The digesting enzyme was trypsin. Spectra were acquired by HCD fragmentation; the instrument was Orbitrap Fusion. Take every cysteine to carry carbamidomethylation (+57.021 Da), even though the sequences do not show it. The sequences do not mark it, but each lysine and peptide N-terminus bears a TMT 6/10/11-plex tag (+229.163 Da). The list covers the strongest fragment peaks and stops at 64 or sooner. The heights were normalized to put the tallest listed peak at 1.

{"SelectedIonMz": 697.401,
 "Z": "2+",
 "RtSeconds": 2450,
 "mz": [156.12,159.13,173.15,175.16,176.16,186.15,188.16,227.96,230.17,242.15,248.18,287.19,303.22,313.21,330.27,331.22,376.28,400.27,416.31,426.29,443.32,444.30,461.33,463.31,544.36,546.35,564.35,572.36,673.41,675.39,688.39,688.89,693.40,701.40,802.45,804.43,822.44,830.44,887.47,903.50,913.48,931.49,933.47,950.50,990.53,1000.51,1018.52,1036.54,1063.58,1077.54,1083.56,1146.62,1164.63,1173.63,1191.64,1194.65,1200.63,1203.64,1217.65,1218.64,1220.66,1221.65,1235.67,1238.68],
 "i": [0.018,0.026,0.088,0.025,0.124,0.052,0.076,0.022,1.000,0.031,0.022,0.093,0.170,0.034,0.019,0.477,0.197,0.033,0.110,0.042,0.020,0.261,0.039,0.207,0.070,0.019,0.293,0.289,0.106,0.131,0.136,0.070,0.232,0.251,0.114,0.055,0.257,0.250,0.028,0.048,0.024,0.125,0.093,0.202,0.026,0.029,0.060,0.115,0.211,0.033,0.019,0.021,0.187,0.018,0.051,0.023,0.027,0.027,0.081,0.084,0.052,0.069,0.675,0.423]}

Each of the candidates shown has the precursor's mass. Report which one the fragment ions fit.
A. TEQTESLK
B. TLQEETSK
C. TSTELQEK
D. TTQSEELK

B, which is TLQEETSK.

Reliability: 99%
Peak annotations: {"230.17": "tag ion", "242.15": "internal LQ", "303.22": "a1+", "331.22": "b1+", "376.28": "y1+", "416.31": "a2+", "426.29": "b2-H2O+", "444.30": "b2+", "463.31": "y2+", "544.36": "a3+", "546.35": "y3-H2O+", "564.35": "y3+", "572.36": "b3+", "673.41": "a4+", "675.39": "y4-H2O+", "688.39": "p-H2O++", "688.89": "p-NH3++", "693.40": "y4+", "701.40": "b4+", "802.45": "a5+", "804.43": "y5-H2O+", "822.44": "y5+", "830.44": "b5+", "903.50": "a6+", "913.48": "b6-H2O+", "931.49": "b6+", "933.47": "y6-NH3+", "950.50": "y6+", "990.53": "a7+", "1000.51": "b7-H2O+", "1018.52": "b7+", "1063.58": "y7+"}